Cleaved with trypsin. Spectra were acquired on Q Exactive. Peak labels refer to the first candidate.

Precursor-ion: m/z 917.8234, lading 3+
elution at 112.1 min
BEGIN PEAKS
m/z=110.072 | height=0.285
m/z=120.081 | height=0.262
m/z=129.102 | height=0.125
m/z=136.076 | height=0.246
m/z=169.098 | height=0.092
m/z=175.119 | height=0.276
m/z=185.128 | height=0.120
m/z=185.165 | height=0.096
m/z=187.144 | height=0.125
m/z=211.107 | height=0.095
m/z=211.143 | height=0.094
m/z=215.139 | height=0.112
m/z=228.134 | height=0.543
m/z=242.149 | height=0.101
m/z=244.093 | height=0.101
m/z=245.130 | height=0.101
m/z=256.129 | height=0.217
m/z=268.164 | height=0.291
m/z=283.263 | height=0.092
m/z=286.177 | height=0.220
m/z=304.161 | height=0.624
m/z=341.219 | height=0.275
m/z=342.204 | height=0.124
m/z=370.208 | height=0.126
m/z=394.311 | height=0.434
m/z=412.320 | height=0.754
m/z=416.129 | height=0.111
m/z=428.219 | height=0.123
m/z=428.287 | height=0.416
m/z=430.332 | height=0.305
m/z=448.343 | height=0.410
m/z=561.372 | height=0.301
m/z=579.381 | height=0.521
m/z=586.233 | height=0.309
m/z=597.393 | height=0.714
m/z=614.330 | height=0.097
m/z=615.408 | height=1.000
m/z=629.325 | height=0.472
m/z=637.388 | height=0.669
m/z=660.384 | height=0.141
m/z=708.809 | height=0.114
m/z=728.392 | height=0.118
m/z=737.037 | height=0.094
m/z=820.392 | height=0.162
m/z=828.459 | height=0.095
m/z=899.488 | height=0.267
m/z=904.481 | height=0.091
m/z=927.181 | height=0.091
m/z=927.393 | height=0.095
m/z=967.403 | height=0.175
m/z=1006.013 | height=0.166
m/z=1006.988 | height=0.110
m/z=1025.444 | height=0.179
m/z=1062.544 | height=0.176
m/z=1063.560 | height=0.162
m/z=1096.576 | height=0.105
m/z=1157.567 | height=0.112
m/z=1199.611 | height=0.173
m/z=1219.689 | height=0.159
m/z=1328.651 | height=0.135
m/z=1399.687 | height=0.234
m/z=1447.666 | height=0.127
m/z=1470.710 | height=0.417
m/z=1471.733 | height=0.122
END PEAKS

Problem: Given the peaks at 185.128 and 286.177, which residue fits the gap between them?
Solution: That is a gap of 101.049, so it matches threonine (T) (residue mass 101.048).

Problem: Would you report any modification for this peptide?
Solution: No modification to report.

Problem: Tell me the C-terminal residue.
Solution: Arginine, written R.

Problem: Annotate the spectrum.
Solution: 110.072 H immonium | 136.076 Y immonium | 175.119 y1 | 185.128 b2 | 268.164 b3-18 | 286.177 b3 | 304.161 y2 | 370.208 y6-18^2 | 629.325 y5 | 828.459 y7 | 899.488 y8 | 904.481 y16-17^2 | 1006.013 y18^2 | 1062.544 y9 | 1199.611 y10 | 1328.651 y11 | 1399.687 y12 | 1470.710 y13

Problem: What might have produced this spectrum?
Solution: IATLQTLADQLIAAEHYAAKPIDER
Reliability: 0.99